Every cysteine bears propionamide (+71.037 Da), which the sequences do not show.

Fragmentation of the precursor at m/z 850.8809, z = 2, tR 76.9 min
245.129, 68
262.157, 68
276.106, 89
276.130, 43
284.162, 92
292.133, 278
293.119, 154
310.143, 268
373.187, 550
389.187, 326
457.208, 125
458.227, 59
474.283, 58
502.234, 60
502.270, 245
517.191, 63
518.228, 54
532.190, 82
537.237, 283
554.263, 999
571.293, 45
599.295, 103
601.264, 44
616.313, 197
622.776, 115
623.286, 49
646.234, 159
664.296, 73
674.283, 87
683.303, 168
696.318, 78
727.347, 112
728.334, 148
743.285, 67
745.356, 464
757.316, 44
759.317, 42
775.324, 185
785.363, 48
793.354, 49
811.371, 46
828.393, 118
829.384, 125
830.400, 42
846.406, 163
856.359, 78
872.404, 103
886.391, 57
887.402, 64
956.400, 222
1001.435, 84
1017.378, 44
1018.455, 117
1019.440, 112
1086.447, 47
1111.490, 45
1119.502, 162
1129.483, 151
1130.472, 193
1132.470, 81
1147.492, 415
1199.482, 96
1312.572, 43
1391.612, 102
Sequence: TCLLNETGDEPFQY
Confidence in the match: 0.99
Calculated monoisotopic mass: 1699.7400 Da
Bonds covered: 10 of 13
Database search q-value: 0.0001
Source protein: Glutamine synthetase (GLUL, P15104)
Protein positions: 358-371
Organism: Homo sapiens
Observed mass: 1699.747 Da
Residues the ladder does not order: T1-C2, G8-D9, Q13-Y14
Peak annotations: internal PF at 245.129, b2 at 276.106, y2-NH3 at 293.119, y2 at 310.143, internal PFQ at 373.187, b3 at 389.187, y3 at 457.208, internal LNET at 458.227, b4 at 502.270, y4-NH3 at 537.237, y4 at 554.263, b5-NH3 at 599.295, b5 at 616.313, y5 at 683.303, b6-H2O at 727.347, b6-NH3 at 728.334, b6 at 745.356, b7-H2O at 828.393, b7-NH3 at 829.384, b7 at 846.406, b8-NH3 at 886.391, b8-NH3+i at 887.402, y8 at 956.400, b9-NH3 at 1001.435, b9 at 1018.455, a10 at 1119.502, b10-H2O at 1129.483, b10-NH3 at 1130.472, b10 at 1147.492, y10 at 1199.482, y11 at 1312.572, b12 at 1391.612

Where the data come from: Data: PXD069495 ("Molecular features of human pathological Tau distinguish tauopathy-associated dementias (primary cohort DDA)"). In terms of species, the sample is from Homo sapiens. Conditions of this sample: material: cerebral cortex; clinical group: Alzheimer disease; extract: sarkosyl-insoluble fraction. Proteins were proteolysed with trypsin. MS used: timsTOF Pro.